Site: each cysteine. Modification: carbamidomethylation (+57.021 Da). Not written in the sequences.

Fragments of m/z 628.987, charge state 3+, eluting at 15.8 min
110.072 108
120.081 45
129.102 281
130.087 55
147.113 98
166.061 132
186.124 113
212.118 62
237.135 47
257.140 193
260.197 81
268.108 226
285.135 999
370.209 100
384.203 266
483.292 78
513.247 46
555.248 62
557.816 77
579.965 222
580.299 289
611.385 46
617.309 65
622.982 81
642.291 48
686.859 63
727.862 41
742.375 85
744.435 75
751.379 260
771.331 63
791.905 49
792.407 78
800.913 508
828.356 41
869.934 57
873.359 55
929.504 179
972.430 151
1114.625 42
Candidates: {"FHVEEEGKGQDPSGKKI": 0.99}
PTMs: none
Elemental formula: C82H129N23O28
Protein match: Phosphoglycerate kinase 2 (PGK2, P07205)
Protein positions: 124-140
Protein's organism: Homo sapiens
Observed mass: 1883.939 Da
Interpreted peaks:
110.072 108 imm H
120.081 45 imm F
129.102 281 ?
130.087 55 ?
147.113 98 ?
166.061 132 ?
186.124 113 int(GK)
212.118 62 ?
237.135 47 int(HV)
257.140 193 a2
260.197 81 y2
268.108 226 ?
285.135 999 b2
370.209 100 int(PSGK)
384.203 266 b3
483.292 78 ?
513.247 46 b4
555.248 62 ?
557.816 77 y11^2
579.965 222 y16^3
580.299 289 y16^3 iso1
611.385 46 y6-H2O
617.309 65 ?
622.982 81 parent-H2O^3
642.291 48 b5
686.859 63 y13^2
727.862 41 ?
742.375 85 y14-H2O^2
744.435 75 y7
751.379 260 y14^2
771.331 63 b6
791.905 49 y15-H2O^2
792.407 78 y15-NH3^2
800.913 508 y15^2
828.356 41 b7
869.934 57 ?
873.359 55 ?
929.504 179 y9
972.430 151 ?
1114.625 42 y11

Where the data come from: The material is from Homo sapiens. The data were collected using HCD fragmentation.